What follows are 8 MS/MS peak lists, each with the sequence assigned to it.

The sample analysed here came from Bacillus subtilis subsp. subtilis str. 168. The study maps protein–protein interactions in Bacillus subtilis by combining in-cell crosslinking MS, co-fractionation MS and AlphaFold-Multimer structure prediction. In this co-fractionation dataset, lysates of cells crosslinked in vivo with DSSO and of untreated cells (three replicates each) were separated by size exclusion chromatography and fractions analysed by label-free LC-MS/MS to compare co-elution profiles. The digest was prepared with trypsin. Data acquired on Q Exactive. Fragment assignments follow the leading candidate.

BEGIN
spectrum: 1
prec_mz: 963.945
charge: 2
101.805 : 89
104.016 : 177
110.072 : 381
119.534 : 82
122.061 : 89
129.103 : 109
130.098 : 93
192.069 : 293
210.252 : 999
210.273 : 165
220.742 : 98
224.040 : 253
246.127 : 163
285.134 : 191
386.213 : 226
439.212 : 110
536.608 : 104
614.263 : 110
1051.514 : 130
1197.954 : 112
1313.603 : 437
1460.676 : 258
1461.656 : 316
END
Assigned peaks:
* 386.213 = y3
* 1051.514 = y9
* 1313.603 = y11
* 1460.676 = y12
* 110.072 = imm. H
Possible sequences:
  TPMHFFDSSNLYTPNR (90%)
Protein: Putative phosphatase YxeH (yxeH, P54947)

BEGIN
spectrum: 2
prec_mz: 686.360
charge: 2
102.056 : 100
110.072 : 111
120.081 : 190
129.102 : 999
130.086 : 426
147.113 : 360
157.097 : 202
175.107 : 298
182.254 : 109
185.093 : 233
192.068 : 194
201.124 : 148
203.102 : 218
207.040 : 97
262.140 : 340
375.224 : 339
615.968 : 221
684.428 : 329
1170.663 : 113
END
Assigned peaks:
* 147.113 = y1
* 262.140 = y2
* 375.224 = y3
* 684.428 = y6
* 203.102 = b2
* 129.102 = y1-18
* 130.086 = y1-17
* 185.093 = b2-18
* 175.107 = a2
* 102.056 = imm. E
Possible sequences:
  TTENQNPLVLDK (90%)
Protein: Uncharacterized protein YceH (yceH, O34833)

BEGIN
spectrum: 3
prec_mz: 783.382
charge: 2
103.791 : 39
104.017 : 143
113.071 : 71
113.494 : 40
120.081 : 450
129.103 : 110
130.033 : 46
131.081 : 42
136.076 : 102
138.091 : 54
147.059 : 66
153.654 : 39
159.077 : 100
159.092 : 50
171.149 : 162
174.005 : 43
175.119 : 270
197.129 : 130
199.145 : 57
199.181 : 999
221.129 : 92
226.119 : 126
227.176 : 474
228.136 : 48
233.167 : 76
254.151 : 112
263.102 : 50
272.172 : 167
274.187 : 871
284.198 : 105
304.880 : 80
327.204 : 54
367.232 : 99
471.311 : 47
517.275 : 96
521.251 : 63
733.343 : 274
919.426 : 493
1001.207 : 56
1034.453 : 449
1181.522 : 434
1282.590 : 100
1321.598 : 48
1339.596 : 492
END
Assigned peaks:
* 175.119 = y1
* 274.187 = y2
* 517.275 = y4
* 733.343 = y6
* 919.426 = y7
* 1034.453 = y8
* 1181.522 = y9
* 1339.596 = y11
* 227.176 = b2
* 284.198 = b3
* 367.232 = b4-18
* 199.181 = a2
* 131.081 = int GT-28
* 159.077 = int GT
* 263.102 = int FD
* 120.081 = imm. F
* 159.092 = imm. W
Possible sequences:
  ILGTFDWDTQDVR (99%)
Protein: ECF RNA polymerase sigma factor SigX (sigX, P35165)

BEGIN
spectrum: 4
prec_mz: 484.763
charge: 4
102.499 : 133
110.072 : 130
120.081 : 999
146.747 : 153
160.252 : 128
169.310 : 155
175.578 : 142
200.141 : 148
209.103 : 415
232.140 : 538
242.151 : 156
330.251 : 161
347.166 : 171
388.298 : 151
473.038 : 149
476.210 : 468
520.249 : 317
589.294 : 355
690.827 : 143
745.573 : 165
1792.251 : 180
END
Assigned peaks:
* 232.140 = y2
* 347.166 = y3
* 476.210 = y4
* 589.294 = y5
* 209.103 = b2
* 520.249 = b5
* 242.151 = int LQ
* 110.072 = imm. H
* 120.081 = imm. F
Possible sequences:
  AHPDVFNILLQVLEDGR (90%)
Protein: Negative regulator of genetic competence ClpC/MecB (clpC, P37571)

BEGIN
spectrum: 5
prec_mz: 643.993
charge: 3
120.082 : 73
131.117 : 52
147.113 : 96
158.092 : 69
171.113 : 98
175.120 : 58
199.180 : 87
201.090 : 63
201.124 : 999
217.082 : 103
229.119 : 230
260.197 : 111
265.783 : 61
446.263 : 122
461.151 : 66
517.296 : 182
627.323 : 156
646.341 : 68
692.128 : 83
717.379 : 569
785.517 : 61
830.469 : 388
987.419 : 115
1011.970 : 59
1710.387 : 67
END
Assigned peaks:
* 147.113 = y1
* 260.197 = y2
* 446.263 = y4
* 517.296 = y5
* 646.341 = y6
* 717.379 = y7
* 830.469 = y8
* 229.119 = b2
* 987.419 = b9
* 201.124 = a2
* 217.082 = int SE
* 461.151 = int SEED
Possible sequences:
  DLSEEDINALLAEAGELK (99%)
Protein: Ornithine carbamoyltransferase (argF, P18186)

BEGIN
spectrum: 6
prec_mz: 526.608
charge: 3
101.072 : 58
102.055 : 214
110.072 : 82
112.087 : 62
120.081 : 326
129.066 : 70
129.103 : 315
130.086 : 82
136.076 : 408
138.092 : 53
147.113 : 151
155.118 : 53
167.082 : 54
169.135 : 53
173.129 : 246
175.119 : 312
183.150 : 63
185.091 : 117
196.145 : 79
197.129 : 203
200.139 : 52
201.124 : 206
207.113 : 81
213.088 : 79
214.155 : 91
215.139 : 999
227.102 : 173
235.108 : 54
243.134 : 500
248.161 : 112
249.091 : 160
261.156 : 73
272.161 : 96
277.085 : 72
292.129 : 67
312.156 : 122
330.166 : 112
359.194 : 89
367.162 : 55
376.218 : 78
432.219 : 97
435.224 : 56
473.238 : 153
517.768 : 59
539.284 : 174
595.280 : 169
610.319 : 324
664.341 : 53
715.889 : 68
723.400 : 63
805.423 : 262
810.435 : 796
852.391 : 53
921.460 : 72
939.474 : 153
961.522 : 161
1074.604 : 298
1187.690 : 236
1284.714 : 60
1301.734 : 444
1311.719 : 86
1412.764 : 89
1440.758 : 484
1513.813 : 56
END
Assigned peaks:
* 175.119 = y1
* 432.219 = y3
* 595.280 = y4
* 805.423 = y6
* 961.522 = y7
* 1074.604 = y8
* 1187.690 = y9
* 1301.734 = y10
* 715.889 = y11(2+)
* 277.085 = b2
* 1284.714 = y10-17
* 1412.764 = y11-18
* 213.088 = b2-64
* 249.091 = a2
* 101.072 = imm. Q
* 102.055 = imm. E
* 112.087 = imm. R-17
* 136.076 = imm. Y
Possible sequences:
  M(+15.99)ENLLRPIYQER (99%)
Protein: Uncharacterized protein YgxA (ygxA, Q04385)

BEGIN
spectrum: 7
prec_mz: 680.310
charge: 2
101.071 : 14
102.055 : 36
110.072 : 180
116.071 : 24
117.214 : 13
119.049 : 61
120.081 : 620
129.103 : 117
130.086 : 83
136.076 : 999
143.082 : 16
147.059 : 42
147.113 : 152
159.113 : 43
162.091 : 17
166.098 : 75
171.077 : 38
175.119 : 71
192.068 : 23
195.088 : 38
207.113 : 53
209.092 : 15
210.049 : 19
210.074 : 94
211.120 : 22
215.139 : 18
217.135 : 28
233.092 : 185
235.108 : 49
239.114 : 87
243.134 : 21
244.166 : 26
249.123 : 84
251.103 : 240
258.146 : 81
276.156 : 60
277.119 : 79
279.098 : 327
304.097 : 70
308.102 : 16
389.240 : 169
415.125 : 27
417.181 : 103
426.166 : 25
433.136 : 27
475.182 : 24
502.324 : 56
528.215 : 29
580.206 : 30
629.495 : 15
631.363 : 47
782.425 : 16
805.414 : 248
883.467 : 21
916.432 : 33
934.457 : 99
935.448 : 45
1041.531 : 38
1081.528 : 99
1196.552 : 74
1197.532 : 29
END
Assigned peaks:
* 147.113 = y1
* 276.156 = y2
* 389.240 = y3
* 502.324 = y4
* 631.363 = y5
* 805.414 = y6
* 934.457 = y7
* 1081.528 = y8
* 1196.552 = y9
* 279.098 = b2
* 426.166 = b3
* 129.103 = y1-18
* 130.086 = y1-17
* 258.146 = y2-18
* 251.103 = a2
* 215.139 = int EI-28
* 243.134 = int EI
* 249.123 = int FE-28
* 277.119 = int FE
* 304.097 = int EC[+71.0371]
* 415.125 = int EC[+71.0371]E-18
* 417.181 = int C[+71.0371]EI
* 433.136 = int EC[+71.0371]E
* 580.206 = int FEC[+71.0371]E
* 102.055 = imm. E
* 120.081 = imm. F
* 136.076 = imm. Y
Possible sequences:
  YDFEC[+71.0371]EILEK (90%)
Protein: Probable cytosol aminopeptidase (pepA, O32106)

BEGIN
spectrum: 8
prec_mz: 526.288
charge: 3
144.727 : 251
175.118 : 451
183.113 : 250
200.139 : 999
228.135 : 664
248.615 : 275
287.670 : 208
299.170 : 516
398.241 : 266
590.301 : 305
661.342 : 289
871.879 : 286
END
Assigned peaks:
* 175.118 = y1
* 228.135 = b2
* 299.170 = b3
* 398.241 = b4
* 590.301 = y5-64
* 661.342 = y6-64
* 200.139 = a2
Possible sequences:
  NLAVIIEVAAM(+15.99)NFR (90%)
Protein: HPr kinase/phosphorylase (hprK, O34483)